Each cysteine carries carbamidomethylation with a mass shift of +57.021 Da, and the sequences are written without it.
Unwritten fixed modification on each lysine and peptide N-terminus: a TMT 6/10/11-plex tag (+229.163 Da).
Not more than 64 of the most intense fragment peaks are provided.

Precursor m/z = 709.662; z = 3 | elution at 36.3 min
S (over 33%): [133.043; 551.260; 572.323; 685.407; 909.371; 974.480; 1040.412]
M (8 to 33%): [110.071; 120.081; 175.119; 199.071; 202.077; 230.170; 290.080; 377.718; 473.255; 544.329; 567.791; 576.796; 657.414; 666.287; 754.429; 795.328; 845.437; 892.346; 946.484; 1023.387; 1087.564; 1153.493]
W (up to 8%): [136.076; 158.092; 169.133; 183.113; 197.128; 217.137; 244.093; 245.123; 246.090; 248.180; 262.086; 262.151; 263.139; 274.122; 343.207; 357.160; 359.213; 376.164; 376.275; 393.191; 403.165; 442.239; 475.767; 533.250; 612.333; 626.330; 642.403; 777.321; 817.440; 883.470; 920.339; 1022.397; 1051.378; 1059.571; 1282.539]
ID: EGGVICEIMNEDGTMSR
Estimated confidence: 99%
Not ruled out: none
Explained intensity: 76%
Bonds covered: 14 of 16
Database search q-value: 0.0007
Protein: 3,4-dihydroxy-2-butanone 4-phosphate synthase (ribB, A0A1Z3W4F4)
Fragment annotation:
133.043,C(cam) immonium
158.092,y(1)-NH3
175.119,y(1)
230.170,whole tag
244.093,int. NE
245.123,y(2)-NH3
246.090,int. MN
262.086,int. CE-CO
262.151,y(2)
274.122,int. IC
290.080,int. CE
359.213,b(1)
376.164,y(3)-NH3
393.191,y(3)
403.165,int. ICE
473.255,b(3)
533.250,y(5)-H2O
544.329,a(4)
551.260,y(5)
572.323,b(4)
657.414,a(5)
666.287,y(6)
685.407,b(5)
777.321,y(7)-H2O
795.328,y(7)
817.440,a(6)
845.437,b(6)
892.346,y(8)-NH3
909.371,y(8)
946.484,a(7)
974.480,b(7)
1022.397,y(9)-H2O
1023.387,y(9)-NH3
1040.412,y(9)
1059.571,a(8)
1087.564,b(8)
1153.493,y(10)
1282.539,y(11)

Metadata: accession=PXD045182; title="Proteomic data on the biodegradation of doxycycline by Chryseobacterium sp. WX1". Taxon: Chryseobacterium sp. P567. Experimental condition: strain: WX1; material: cells; time: 24 h; medium: doxycycline degradation medium. The proteins underwent trypsin digestion. Fragmentation by HCD; spectra measured on Orbitrap Exploris 480.